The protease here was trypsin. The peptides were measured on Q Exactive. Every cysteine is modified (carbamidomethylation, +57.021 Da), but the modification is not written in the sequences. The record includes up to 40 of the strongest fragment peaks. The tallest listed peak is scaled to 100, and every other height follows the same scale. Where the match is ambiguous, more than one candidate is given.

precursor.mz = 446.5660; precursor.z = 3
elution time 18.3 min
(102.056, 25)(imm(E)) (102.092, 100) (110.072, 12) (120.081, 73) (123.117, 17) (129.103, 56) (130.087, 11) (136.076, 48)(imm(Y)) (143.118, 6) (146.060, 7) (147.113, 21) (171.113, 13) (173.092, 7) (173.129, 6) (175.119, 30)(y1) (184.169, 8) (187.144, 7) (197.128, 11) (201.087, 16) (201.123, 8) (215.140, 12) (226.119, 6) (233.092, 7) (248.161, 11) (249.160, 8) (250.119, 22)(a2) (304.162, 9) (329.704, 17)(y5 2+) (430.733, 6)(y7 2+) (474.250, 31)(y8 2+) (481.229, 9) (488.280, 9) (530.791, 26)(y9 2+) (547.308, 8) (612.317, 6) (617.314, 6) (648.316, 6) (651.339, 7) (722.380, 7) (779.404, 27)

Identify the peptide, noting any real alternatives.
NYLSSDVEVRR
Conf.: 99%

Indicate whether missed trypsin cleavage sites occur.
Total missed: 1 (after R10).

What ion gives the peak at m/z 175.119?
m/z 175.119, ion y1, the last residue (R), charge 1+.

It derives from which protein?
Glycerol-3-phosphate dehydrogenase, mitochondrial (Gpd2, Q64521), residues 381 to 391.